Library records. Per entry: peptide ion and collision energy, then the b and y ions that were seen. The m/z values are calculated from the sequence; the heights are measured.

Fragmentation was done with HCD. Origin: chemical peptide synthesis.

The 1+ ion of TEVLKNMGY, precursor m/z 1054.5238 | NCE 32
231.098 639 b(2)
330.166 999 b(3)
370.143 10 y(3)
443.250 220 b(4)
484.186 30 y(4)
571.345 70 b(5)
612.281 400 y(5)
685.388 400 b(6)
725.365 140 y(6)
816.428 180 b(7)
824.433 40 y(7)
873.450 40 b(8)

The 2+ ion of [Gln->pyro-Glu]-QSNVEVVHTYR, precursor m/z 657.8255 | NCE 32
175.119 150 y(1)
199.071 80 b(2)
313.114 729 b(3)
338.182 230 y(2)
387.716 80 y(6)^2+
412.183 849 b(4)
439.230 410 y(3)
452.238 150 y(7)^2+
501.772 90 y(8)^2+
541.225 569 b(5)
558.793 30 y(9)^2+
576.289 999 y(4)
675.357 969 y(5)
739.362 40 b(7)
774.426 769 y(6)
876.421 50 b(8)
903.468 999 y(7)
977.469 40 b(9)
1002.537 70 y(8)

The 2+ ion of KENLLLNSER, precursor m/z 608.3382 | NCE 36
175.119 310 y(1)
258.145 120 b(2)
304.162 40 y(2)
372.188 70 b(3)
391.194 100 y(3)
485.272 80 b(4)
505.237 340 y(4)
598.356 60 b(5)
618.321 799 y(5)
711.440 20 b(6)
731.405 929 y(6)
844.489 380 y(7)
912.515 10 b(8)
958.532 999 y(8)
1087.574 769 y(9)

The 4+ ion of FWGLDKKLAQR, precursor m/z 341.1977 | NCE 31
175.119 330 y(1)
303.178 220 y(2)
308.200 90 y(5)^2+
324.538 70 y(8)^3+
334.155 50 b(2)
343.545 130 y(9)^3+
372.248 380 y(6)^2+
374.215 739 y(3)
391.176 70 b(3)
429.761 280 y(7)^2+
486.303 70 y(8)^2+
487.299 999 y(4)
514.814 559 y(9)^2+
615.394 609 y(5)
743.489 60 y(6)
858.516 90 y(7)

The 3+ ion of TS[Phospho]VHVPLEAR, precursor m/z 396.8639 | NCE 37
175.119 390 y(1)
246.156 649 y(2)
253.094 20 b(4)^2+
269.053 10 b(2)
293.171 130 y(5)^2+
375.199 460 y(3)
488.283 549 y(4)
505.181 50 b(4)
585.336 999 y(5)
604.249 10 b(5)
684.404 140 y(6)
821.463 20 y(7)

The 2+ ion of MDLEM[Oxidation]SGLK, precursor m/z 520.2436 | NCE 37
147.113 375 y(1)
247.075 999 b(2)
260.197 222 y(2)
317.218 389 y(3)
360.159 42 b(3)
397.210 42 y(7)^2+
404.250 597 y(4)
551.286 486 y(5)
680.328 638 y(6)
793.412 458 y(7)
908.439 597 y(8)

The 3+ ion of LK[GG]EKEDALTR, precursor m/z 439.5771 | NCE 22
175.119 40 y(1)
195.129 20 y(3)^2+
230.648 30 y(4)^2+
243.140 30 b(3)^2+
276.167 250 y(2)
288.161 30 y(5)^2+
307.187 40 b(4)^2+
352.682 30 y(6)^2+
356.229 140 b(2)
371.708 220 b(5)^2+
389.251 400 y(3)
416.730 70 y(7)^2+
429.222 460 b(6)^2+
460.288 410 y(4)
464.740 260 b(7)^2+
481.251 669 y(8)^2+
485.272 70 b(3)
521.282 80 b(8)^2+
571.806 20 b(9)^2+
575.315 340 y(5)
602.320 999 y(9)^2+
613.367 60 b(4)
704.357 110 y(6)
742.409 50 b(5)
857.436 20 b(6)
928.473 30 b(7)
961.495 10 y(8)

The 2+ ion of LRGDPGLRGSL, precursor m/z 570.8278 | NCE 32
132.102 20 y(1)
219.134 20 y(2)
270.192 30 b(2)
433.254 60 b(8)^2+
442.241 999 b(4)
505.281 30 b(10)^2+
514.286 470 y(10)^2+
596.315 30 b(6)
699.415 869 y(7)
709.399 30 b(7)
871.463 50 y(9)

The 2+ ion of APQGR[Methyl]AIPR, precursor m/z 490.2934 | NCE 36
169.097 350 b(2)
175.119 899 y(1)
262.651 30 b(5)^2+
272.172 829 y(2)
297.156 60 b(3)
298.169 20 b(6)^2+
313.708 20 y(5)^2+
342.219 120 y(6)^2+
354.177 90 b(4)
354.711 100 b(7)^2+
385.256 200 y(3)
406.248 40 y(7)^2+
454.775 430 y(8)^2+
456.293 769 y(4)
524.294 170 b(5)
595.331 310 b(6)
708.415 999 b(7)
805.468 140 b(8)
811.490 40 y(7)

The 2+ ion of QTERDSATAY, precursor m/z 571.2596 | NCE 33
182.081 999 y(1)
230.114 20 b(2)
253.118 390 y(2)
354.166 30 y(3)
359.156 40 b(3)
394.680 60 b(7)^2+
445.204 60 b(8)^2+
480.723 30 b(9)^2+
515.257 30 b(4)
630.284 40 b(5)
717.316 90 b(6)
783.363 40 y(7)
788.353 340 b(7)
889.401 420 b(8)
912.406 80 y(8)
960.438 350 b(9)
1013.453 60 y(9)

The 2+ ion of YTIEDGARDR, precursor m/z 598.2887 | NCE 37
175.119 400 y(1)
265.118 270 b(2)
287.656 999 y(5)^2+
290.146 80 y(2)
345.170 140 y(6)^2+
409.691 50 y(7)^2+
466.233 190 y(8)^2+
516.757 250 y(9)^2+
574.306 110 y(5)
622.272 10 b(5)
689.333 50 y(6)
818.375 50 y(7)
906.432 30 b(8)
931.459 40 y(8)
1021.458 130 b(9)
1032.507 10 y(9)

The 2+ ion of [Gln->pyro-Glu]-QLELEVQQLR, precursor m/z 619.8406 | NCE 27
175.119 180 y(1)
225.123 200 b(2)
288.203 180 y(2)
322.198 20 y(5)^2+
354.166 609 b(3)
416.262 280 y(3)
443.261 150 y(7)^2+
467.250 390 b(4)
507.783 20 y(8)^2+
544.320 829 y(4)
596.293 390 b(5)
643.389 999 y(5)
695.361 80 b(6)
772.431 829 y(6)
885.515 170 y(7)
951.478 30 b(8)
1014.558 20 y(8)
1064.562 20 b(9)